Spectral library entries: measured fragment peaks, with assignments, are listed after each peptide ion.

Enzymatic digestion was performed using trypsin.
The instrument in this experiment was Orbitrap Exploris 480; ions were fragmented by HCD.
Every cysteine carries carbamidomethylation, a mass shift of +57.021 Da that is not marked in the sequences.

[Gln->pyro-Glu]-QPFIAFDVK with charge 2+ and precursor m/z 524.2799
110.070: 4
120.080: 100 (imm F)
129.101: 15 (y1-18)
130.065: 3
130.085: 5 (y1-17)
132.101: 10
136.075: 19
141.101: 3
143.081: 3
143.117: 6
147.112: 12 (y1)
155.081: 3
157.132: 4
159.075: 2
159.091: 8
166.085: 5
169.133: 3
171.112: 4
173.127: 8
175.118: 3
181.095: 6 (a2)
183.148: 5
185.127: 5
185.163: 3
187.106: 5
187.142: 6
191.117: 9
197.127: 4
199.106: 2
199.179: 8
200.138: 4
201.122: 9
209.090: 8 (b2)
211.142: 3
213.158: 3
215.138: 7
218.148: 3
219.111: 6
219.148: 18
227.174: 4
229.153: 5 (y2-17)
233.163: 15
245.126: 3
246.179: 8 (y2)
247.142: 23
261.158: 2
263.102: 4
263.139: 3
279.168: 17
296.196: 4
298.212: 3
305.181: 6
334.137: 9 (internal-AFD)
361.206: 3 (y3)
420.206: 4
466.740: 5
567.275: 8
579.311: 10 (y5)
638.309: 12
692.387: 3 (y6)
750.362: 5
785.379: 11
839.457: 3 (y7)
936.437: 2
P(correct): 0.99

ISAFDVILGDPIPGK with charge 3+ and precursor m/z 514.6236
120.080: 19 (imm F)
129.101: 13 (y1-18)
130.086: 4 (y1-17)
136.075: 11
143.117: 5
147.113: 7 (y1)
150.057: 4
157.133: 8
159.075: 6
159.091: 3
169.133: 4
171.112: 4
173.127: 7 (a2)
175.118: 6
183.112: 6 (b2-18)
183.148: 9
185.164: 3
199.179: 14
201.123: 8 (b2)
204.133: 8 (y2)
211.143: 4
213.159: 5
215.102: 3
227.175: 5
247.110: 100
249.107: 3
254.149: 6 (b3-18)
256.165: 4 (y5^2)
263.103: 5
270.108: 5 (internal-GDP)
272.162: 3 (b3)
273.133: 4
283.177: 3 (y3-18)
286.139: 5 (internal-LGD)
301.129: 8
301.186: 77 (y3)
328.185: 3 (internal-DVI)
334.136: 7 (internal-AFD)
341.218: 7
343.173: 5
358.149: 10
362.170: 3 (internal-FDV)
383.192: 4 (internal-LGDP)
397.208: 3
403.158: 8
421.169: 8 (internal-SAFD)
440.189: 3
457.213: 10
471.230: 4
492.242: 4
502.225: 7
511.326: 10 (y5)
516.240: 4 (b5-18)
520.236: 9
534.247: 6 (b5)
553.272: 3
570.296: 7
615.305: 3 (b6-18)
633.323: 5 (b6)
655.385: 3
666.352: 3 (y7-17)
683.376: 11 (y7)
684.369: 5
796.453: 6 (y8)
P(correct): 0.99

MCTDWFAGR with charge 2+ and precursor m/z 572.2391
110.070: 22
115.086: 5
120.080: 40 (imm F)
129.101: 26
130.064: 8
130.085: 7
133.042: 7 (imm C(cam))
136.075: 100
143.080: 6
143.117: 10
147.112: 12
149.073: 29
157.132: 4
159.091: 11 (imm W)
169.132: 5
171.112: 6
171.148: 5
173.127: 10
175.118: 27 (y1)
183.112: 4
185.163: 6
187.143: 6
189.067: 5
197.126: 8
200.138: 6
201.122: 10
209.138: 6
215.137: 16
228.133: 7
229.114: 5
232.139: 7 (y2)
237.133: 7
243.134: 6
244.164: 5
249.122: 15
249.158: 52
264.082: 5 (a2)
275.050: 6
277.116: 24
277.153: 9
292.076: 9 (b2)
302.114: 6
303.175: 8 (y3)
362.233: 6
390.204: 5
450.242: 17 (y4)
468.272: 14
525.294: 5
565.298: 5
586.405: 7
636.319: 28 (y5)
719.887: 4
720.388: 5
723.457: 15
724.474: 5
744.434: 6
751.345: 15 (y6)
758.396: 4
852.391: 36 (y7)
901.539: 5
935.534: 34
1012.419: 13 (y8)
1049.575: 9
1162.659: 4
P(correct): 0.99

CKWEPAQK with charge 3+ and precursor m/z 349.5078
110.071: 72
120.081: 8
129.102: 100 (y1-18)
130.050: 8
130.065: 70
130.085: 22 (y1-17)
133.043: 15 (a1)
136.076: 56
141.066: 6
141.102: 11
143.118: 20
147.113: 35 (y1)
155.094: 10
158.092: 7
159.091: 24 (imm W)
169.097: 12
170.060: 6
171.149: 13
175.119: 32
181.097: 5
183.075: 6
185.164: 5
200.103: 12
215.599: 12
222.134: 24 (y4^2)
224.112: 13
228.196: 17
239.150: 5
240.134: 12
246.207: 10
249.098: 6
257.118: 7
257.161: 18 (y2-18)
258.144: 29 (y2-17)
266.123: 7
271.120: 15 (b2-18)
272.105: 14 (b2-17)
275.171: 13 (y2)
279.627: 6
288.203: 19
288.634: 9
289.132: 21 (b2)
297.155: 19 (internal-PAQ)
311.171: 6
319.176: 8
333.179: 11
346.208: 30 (y3)
416.264: 9
418.242: 6
435.272: 14
443.260: 30 (y4)
458.185: 5 (b3-17)
466.250: 6
472.287: 8
475.210: 20 (b3)
500.281: 8
503.293: 19
515.330: 10
531.323: 17
554.291: 6 (y5-18)
563.329: 28
601.369: 6
602.358: 6
630.355: 8
P(correct): 0.99